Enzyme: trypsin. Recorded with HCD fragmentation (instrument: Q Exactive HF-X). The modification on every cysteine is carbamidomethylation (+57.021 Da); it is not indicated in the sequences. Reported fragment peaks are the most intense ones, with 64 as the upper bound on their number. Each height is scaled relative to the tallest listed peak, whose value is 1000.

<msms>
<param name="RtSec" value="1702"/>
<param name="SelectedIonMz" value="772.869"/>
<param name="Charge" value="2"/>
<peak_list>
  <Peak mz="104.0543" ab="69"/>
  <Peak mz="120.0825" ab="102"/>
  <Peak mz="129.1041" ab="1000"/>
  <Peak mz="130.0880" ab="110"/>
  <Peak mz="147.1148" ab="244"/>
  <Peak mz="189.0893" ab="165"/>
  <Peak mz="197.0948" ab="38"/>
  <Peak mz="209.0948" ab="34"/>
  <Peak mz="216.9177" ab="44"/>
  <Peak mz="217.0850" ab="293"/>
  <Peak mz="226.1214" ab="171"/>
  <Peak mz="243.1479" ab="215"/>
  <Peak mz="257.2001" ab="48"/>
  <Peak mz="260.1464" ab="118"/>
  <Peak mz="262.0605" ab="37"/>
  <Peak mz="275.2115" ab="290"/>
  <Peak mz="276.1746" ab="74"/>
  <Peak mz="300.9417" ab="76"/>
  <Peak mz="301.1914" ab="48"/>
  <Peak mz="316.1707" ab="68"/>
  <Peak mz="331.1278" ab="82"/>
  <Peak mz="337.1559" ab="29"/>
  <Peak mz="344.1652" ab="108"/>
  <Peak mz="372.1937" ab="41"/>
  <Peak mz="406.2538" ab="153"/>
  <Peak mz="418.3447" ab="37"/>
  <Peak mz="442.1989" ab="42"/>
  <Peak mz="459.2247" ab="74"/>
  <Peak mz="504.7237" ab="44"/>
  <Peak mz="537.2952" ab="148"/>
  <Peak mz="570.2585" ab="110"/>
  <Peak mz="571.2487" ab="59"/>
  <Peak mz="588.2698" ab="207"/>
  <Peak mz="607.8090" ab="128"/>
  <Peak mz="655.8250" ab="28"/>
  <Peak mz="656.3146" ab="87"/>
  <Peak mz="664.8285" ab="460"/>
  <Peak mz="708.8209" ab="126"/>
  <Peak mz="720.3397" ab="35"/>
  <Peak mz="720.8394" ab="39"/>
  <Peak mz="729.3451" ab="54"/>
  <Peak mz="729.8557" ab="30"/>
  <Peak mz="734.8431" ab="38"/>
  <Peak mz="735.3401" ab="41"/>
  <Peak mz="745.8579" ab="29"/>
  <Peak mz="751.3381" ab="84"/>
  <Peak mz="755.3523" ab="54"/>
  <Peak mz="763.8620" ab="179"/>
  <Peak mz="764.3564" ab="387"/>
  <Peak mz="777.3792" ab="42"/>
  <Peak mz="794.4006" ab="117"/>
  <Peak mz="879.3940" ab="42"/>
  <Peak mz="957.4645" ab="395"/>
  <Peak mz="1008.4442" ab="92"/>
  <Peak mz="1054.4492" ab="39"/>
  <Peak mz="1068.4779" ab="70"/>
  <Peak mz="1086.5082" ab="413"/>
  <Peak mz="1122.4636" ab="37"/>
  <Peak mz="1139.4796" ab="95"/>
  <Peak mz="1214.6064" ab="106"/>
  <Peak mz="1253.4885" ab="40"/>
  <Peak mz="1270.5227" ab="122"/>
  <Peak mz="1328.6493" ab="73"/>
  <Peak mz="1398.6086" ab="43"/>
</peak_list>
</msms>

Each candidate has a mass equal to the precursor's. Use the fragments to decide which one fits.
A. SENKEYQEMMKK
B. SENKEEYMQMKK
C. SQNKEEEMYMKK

A, which is SENKEYQEMMKK. b and y ions with a match: 23 for A, 17 for B and 7 for C.

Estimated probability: 99%
Fragment assignments: y1-H2O (129.1041), y10++ (664.8285), y8 (1086.5082), y7 (957.4645), precursor-NH3++ (764.3564), b2 (217.0850), y2 (275.2115), y1 (147.1148), internal-NK (243.1479), b5 (588.2698), precursor-H2O++ (763.8620), a2 (189.0893), y3 (406.2538), y4 (537.2952), y9++ (607.8090), b10 (1270.5227), internal-MK (260.1464), y6 (794.4006), b5-H2O (570.2585), y1-NH3 (130.0880), y9 (1214.6064), b9 (1139.4796), b8 (1008.4442), y10-NH3++ (656.3146), b6 (751.3381), b3 (331.1278), b4 (459.2247), y10 (1328.6493), Imm-M (104.0543), b5-NH3 (571.2487), y11++ (729.3451), y2-H2O (257.2001), b8++ (504.7237), b11 (1398.6086), b4-NH3 (442.1989), b7 (879.3940), y6-NH3 (777.3792), internal-ENK (372.1937), b10-NH3 (1253.4885), y11-NH3++ (720.8394), b9-NH3 (1122.4636), y11-H2O++ (720.3397), y10-H2O++ (655.8250)